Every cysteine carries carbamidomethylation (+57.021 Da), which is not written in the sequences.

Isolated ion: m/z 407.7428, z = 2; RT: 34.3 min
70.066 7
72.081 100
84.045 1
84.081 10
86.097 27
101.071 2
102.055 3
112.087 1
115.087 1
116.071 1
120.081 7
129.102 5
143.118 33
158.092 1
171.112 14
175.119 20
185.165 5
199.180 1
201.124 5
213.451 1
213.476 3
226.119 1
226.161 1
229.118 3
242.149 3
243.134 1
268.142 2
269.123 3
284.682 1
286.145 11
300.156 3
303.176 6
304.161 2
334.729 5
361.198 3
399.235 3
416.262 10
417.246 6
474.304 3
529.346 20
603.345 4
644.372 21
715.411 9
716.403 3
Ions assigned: 175.119 -> y_1, 303.176 -> y_2, 416.262 -> y_3, 529.346 -> y_4, 644.372 -> y_5, 715.411 -> y_6, 171.112 -> b_2, 158.092 -> y_1-NH3, 143.118 -> a_2, 201.124 -> DL-CO internal, 229.118 -> DL internal, 242.149 -> IQ internal, 300.156 -> ADL internal, 72.081 -> immonium V, 84.045 -> immonium Q-NH3, 86.097 -> immonium L/I, 101.071 -> immonium Q, 112.087 -> immonium R-NH3
Matches:
#1 VADLIQR (0.99)
Molecular formula: C35H63N11O11 | Theoretical neutral mass: 813.4709 Da | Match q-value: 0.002 | Neutral mass: 813.471 Da

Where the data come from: The sample was sourced from Dreissena polymorpha. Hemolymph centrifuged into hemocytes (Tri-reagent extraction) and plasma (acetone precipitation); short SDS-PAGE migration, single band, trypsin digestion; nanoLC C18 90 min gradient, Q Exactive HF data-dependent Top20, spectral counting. The protein sample was treated with trypsin for digestion. For these measurements the instrument was Q Exactive HF.